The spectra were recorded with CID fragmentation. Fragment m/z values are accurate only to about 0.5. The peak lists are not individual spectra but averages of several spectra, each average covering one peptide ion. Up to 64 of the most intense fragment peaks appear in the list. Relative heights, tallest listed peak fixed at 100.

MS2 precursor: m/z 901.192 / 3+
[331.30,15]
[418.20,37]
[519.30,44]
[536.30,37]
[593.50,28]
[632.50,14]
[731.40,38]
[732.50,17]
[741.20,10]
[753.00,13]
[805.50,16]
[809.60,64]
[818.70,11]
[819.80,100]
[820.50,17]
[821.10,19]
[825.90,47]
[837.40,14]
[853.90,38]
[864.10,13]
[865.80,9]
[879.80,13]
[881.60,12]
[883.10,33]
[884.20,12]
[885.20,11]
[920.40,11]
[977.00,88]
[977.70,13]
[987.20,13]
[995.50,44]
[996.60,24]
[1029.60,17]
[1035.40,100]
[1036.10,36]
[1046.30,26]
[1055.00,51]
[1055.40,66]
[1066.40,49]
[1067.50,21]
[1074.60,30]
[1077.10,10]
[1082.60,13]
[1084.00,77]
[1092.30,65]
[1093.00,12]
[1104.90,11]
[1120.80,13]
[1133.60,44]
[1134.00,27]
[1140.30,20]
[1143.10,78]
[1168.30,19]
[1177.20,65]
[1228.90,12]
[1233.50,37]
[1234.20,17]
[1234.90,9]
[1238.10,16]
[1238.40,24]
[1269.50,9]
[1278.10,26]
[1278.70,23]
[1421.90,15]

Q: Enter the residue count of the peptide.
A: The peptide is 26 residues long.

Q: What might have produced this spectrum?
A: ILPVIGPM[Oxidation]PGIFGLTIATYVLTSIAK, firm

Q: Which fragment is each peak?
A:
- 1035.40: b20²⁺
- 977.00: b19-H2O²⁺
- 1143.10: b22²⁺
- 1084.00: y21²⁺
- 1055.40: y20²⁺
- 1092.30: b21²⁺
- 1177.20: b23-H2O²⁺
- 809.60: b16-H2O²⁺
- 1066.40: y10
- 995.50: y9
- 1133.60: b22-H2O²⁺
- 519.30: y5
- 731.40: y7
- 853.90: b17²⁺
- 536.30: b5
- 418.20: y4
- 1074.60: y21-H2O²⁺
- 1278.10: b25²⁺
- 996.60: y9+i
- 1238.40: y24²⁺
- 1067.50: y10+i
- 1140.30: y22²⁺
- 732.50: y7+i
- 1421.90: b14
- 331.30: y3
- 837.40: b8
- 753.00: b15-H2O²⁺
- 818.70: b16²⁺

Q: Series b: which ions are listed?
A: b5, b8, b14, b16, b17, b20, b21, b22 and b25.

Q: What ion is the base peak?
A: The peak at m/z 1035.40 is assigned to b20²⁺, which represents the first 20 residues (ILPVIGPMPGIFGLTIATYV), charge 2+.

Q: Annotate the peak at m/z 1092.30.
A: The ion b21²⁺ accounts for m/z 1092.30: the first 21 residues (ILPVIGPMPGIFGLTIATYVL), charge 2+.